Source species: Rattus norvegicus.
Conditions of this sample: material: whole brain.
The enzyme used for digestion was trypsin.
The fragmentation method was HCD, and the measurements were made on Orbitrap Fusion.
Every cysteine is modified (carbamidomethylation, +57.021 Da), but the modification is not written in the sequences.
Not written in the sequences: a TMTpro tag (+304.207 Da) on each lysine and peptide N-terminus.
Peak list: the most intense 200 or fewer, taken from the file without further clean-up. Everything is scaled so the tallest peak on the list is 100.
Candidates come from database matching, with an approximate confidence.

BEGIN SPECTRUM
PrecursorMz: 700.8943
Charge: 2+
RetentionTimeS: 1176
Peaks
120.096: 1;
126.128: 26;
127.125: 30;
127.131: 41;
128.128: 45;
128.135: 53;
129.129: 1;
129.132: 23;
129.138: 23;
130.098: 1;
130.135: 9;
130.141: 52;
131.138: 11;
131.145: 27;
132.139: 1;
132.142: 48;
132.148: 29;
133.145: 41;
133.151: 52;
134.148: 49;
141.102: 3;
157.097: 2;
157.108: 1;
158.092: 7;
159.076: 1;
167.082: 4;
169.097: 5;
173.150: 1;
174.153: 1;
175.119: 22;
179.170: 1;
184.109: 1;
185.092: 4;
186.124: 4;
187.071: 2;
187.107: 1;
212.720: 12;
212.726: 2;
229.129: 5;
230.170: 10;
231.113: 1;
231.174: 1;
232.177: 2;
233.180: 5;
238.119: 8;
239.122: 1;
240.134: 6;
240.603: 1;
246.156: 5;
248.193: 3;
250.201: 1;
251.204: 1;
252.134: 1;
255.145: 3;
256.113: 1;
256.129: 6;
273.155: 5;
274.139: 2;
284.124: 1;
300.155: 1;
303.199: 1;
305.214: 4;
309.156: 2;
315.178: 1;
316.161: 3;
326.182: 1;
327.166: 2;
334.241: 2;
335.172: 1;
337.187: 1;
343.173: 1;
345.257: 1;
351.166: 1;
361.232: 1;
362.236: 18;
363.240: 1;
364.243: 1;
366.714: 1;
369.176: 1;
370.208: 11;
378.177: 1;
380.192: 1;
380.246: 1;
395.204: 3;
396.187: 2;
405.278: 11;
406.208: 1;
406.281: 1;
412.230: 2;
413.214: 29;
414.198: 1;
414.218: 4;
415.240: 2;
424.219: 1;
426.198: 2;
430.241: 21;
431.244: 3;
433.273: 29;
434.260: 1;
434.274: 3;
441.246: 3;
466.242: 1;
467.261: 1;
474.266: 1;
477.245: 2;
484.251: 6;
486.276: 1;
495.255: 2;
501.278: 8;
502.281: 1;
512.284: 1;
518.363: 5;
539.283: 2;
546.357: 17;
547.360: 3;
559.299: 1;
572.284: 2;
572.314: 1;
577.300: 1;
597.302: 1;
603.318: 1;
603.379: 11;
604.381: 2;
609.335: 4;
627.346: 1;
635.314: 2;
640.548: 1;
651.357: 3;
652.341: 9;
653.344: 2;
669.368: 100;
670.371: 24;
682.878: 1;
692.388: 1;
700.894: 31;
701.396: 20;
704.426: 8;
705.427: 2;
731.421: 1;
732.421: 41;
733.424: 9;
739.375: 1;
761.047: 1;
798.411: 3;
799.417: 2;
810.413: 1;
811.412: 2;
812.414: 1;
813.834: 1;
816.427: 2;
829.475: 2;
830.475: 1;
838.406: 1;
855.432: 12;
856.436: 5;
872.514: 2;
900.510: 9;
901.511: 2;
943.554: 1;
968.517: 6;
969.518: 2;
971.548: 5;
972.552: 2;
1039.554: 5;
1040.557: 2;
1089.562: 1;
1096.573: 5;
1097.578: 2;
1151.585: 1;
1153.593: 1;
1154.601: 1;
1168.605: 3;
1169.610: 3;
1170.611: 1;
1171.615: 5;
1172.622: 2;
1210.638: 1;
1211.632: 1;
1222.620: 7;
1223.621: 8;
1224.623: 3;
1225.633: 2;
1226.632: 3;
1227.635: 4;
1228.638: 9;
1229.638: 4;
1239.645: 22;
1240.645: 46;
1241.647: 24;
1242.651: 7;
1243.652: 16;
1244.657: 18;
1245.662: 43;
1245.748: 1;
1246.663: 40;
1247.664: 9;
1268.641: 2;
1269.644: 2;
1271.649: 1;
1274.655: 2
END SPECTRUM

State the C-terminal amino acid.
Arginine, i.e. R.

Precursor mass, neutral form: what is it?
Neutral mass: 1399.774 Da; formula: (m/z − 1.00728) × 2.

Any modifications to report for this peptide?
Nope.

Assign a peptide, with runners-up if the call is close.
GAIGEPAAPSAR
Match confidence: high, 99%

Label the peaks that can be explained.
y1 at 175.119, y2 at 246.156, y4 at 430.241, y5 at 501.278, y6 at 572.314, y7 at 669.368, y8 at 798.411, y9 at 855.432, y10 at 968.517, y11 at 1039.554, b1 at 362.236, b2 at 433.273, b3 at 546.357, b4 at 603.379, b5 at 732.421, b6 at 829.475, b7 at 900.510, b8 at 971.548, y1-H2O at 157.108, y1-NH3 at 158.092, y2-NH3 at 229.129, y3-H2O at 315.178, y3-NH3 at 316.161, y4-H2O at 412.230, y4-NH3 at 413.214, y5-NH3 at 484.251, y7-H2O at 651.357, y7-NH3 at 652.341, y7-H2O++ at 326.182, y9-NH3 at 838.406, a1 at 334.241, a2 at 405.278, a3 at 518.363, a5 at 704.426, a7 at 872.514, a8 at 943.554, precursor++ at 700.894, int(PA-CO) at 141.102, int(PS-CO) at 157.097, int(SA) at 159.076, int(PS-H2O) at 167.082, int(PA) at 169.097, int(PS) at 185.092, int(GE) at 187.071, int(APS-H2O) at 238.119, int(PAA) at 240.134, int(APS) at 256.129, int(GEP) at 284.124, int(IGE) at 300.155, int(AAPS) at 327.166, int(PAAP) at 337.187, int(EPAA) at 369.176, int(PAAPS) at 424.219, int(PAAPSA) at 495.255, cleaved tag at 305.214, reporter at 126.128, reporter at 127.125, reporter at 127.131, reporter at 128.128, reporter at 128.135, reporter at 129.129, reporter at 129.132, reporter at 129.138, reporter at 130.135, reporter at 130.141, reporter at 131.138, reporter at 131.145, reporter at 132.139, reporter at 132.142, reporter at 132.148, reporter at 133.145, reporter at 133.151, reporter at 134.148, int(APS-H2O) iso1 at 239.122, b1 iso1 at 363.240, a2 iso1 at 406.281, y4-NH3 iso1 at 414.218, y4 iso1 at 431.244, b2 iso1 at 434.274, y5 iso1 at 502.281, b3 iso1 at 547.360, b4 iso1 at 604.381, y7-NH3 iso1 at 653.344, y7 iso1 at 670.371, precursor++ iso1 at 701.396, a5 iso1 at 705.427, b5 iso1 at 733.424, y8 iso1 at 799.417, b6 iso1 at 830.475, y9 iso1 at 856.436, b7 iso1 at 901.511, y10 iso1 at 969.518, b8 iso1 at 972.552, y11 iso1 at 1040.557

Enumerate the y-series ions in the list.
y1, y2, y4, y5, y6, y7, y8, y9, y10 and y11.